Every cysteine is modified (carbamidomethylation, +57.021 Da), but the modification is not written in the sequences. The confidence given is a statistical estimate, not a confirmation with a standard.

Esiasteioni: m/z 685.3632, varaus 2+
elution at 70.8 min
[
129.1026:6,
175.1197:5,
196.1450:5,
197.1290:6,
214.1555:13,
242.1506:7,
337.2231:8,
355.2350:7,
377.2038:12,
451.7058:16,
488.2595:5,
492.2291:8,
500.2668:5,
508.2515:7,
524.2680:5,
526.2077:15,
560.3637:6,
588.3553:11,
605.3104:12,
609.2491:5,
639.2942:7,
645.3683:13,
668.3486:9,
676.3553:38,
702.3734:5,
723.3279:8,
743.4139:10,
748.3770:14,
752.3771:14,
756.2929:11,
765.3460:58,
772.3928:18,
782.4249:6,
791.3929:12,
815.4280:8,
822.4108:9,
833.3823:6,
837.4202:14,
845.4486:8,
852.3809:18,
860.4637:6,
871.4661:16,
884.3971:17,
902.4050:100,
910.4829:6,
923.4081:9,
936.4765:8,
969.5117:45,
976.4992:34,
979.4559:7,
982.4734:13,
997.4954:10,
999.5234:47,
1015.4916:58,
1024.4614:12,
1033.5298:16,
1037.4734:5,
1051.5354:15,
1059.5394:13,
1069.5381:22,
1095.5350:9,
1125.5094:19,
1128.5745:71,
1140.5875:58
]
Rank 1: QILLHCLDTEK
Confidence in the match: confident
Modifications: only the fixed ones
Elemental formula: C59H100N16O19S
Monoisotopic mass: 1368.7071 Da
Mass error: +3.4 ppm
Intensity explained: 49%
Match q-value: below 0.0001
Protein match: HEAT repeat-containing protein (BN1205_026320, B6KJ39)
Location: 91-101
Organism: Toxoplasma gondii
Neutral mass: 1368.712 Da
Order not shown by the fragments: Q1-I2, T9-K11
Explained peaks:
* 129.1026 = y1-H2O
* 214.1555 = a2
* 242.1506 = b2
* 337.2231 = b3-H2O
* 355.2350 = b3
* 377.2038 = y3
* 451.7058 = y7++
* 488.2595 = b8-H2O++
* 492.2291 = y4
* 508.2515 = y8++
* 524.2680 = int(LLHC)
* 526.2077 = int(HCLD)
* 588.3553 = b5-NH3
* 605.3104 = y5
* 676.3553 = prec-H2O++
* 748.3770 = b6-NH3
* 765.3460 = y6
* 884.3971 = y7-H2O
* 902.4050 = y7
* 976.4992 = b8-NH3
* 1015.4916 = y8
* 1128.5745 = y9

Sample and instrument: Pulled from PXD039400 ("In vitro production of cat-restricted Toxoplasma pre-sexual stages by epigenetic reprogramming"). Organisms in this study: Homo sapiens and Toxoplasma gondii RH. The sample: strain: RH AP2XII-1 mAID / AP2XI-2 mAID; material: infected human foreskin fibroblast cells; genotype: AP2XII-1 and AP2XI-2 conditional double knockdown (auxin-inducible degron); treatment: indole-3-acetic acid (AP2 depletion); time: 48 h; medium: DMEM with 10% fetal bovine serum. Proteolytic enzyme: trypsin. Data were collected on Q Exactive HF.